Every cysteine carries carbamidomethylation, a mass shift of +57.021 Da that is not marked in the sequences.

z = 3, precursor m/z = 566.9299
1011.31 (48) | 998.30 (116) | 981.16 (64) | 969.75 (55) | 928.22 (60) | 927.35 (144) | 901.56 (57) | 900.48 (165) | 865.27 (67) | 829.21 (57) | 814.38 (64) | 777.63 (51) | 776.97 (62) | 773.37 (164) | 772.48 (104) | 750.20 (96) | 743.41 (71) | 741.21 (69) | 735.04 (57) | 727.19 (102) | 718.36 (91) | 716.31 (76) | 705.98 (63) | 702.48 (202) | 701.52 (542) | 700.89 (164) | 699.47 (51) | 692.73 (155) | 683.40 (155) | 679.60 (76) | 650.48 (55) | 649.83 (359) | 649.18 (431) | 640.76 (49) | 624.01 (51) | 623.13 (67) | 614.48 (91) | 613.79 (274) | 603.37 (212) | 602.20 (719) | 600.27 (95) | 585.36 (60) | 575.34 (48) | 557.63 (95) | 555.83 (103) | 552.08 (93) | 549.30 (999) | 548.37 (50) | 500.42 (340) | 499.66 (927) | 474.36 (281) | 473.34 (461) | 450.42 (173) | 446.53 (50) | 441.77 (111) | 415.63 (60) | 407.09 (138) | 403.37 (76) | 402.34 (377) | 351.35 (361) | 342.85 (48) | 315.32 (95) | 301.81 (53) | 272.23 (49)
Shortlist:
1. SLAGS[Phospho]M[Oxidation]GNLAVEASPAK: probable
2. S[Phospho]LAGSM[Oxidation]GNLAVEASPAK: unlikely
Formula: C67H116N19O28PS | Calculated mass: 1697.7696 Da | Error: -1.0 ppm | Matched intensity: 66% | Backbone bonds with an ion: 10 of 16 | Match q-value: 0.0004 | Precursor neutral mass: 1697.768 Da
Fragment annotation (best match): y3 315.32; y4 402.34; y5 473.34; y7 701.52; y7 2+ 351.35; y8 772.48; y15 2+ 750.20; b3 272.23; b8 814.38; b9 927.35; b10 998.30; b10 2+ 499.66; b11 2+ 549.30; b12 2+ 613.79; b13 2+ 649.18; b16 2+ 776.97; y6-NH3 585.36; y7-H2O 683.40; y15-H3PO4 2+ 700.89; b8-H3PO4 716.31; b10-H3PO4 900.48; b13-H3PO4 2+ 600.27; y6 or y12 2+ 602.20; b14 2+ or b15-H3PO4 2+ 692.73; y4 iso1 403.37; y7 iso1 702.48; b10-H3PO4 iso1 901.56; b9 iso1 928.22

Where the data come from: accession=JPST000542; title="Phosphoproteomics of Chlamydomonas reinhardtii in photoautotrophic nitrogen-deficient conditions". Experimental condition: organism: Chlamydomonas reinhardtii; material: cells; genotype: wild type; medium: photoautotrophic, nitrogen-deficient, air with 5% CO2. Digest: trypsin. What were the spectra measured on? LTQ Orbitrap. Low-resolution MS/MS; allow 0.5 m/z on fragment masses.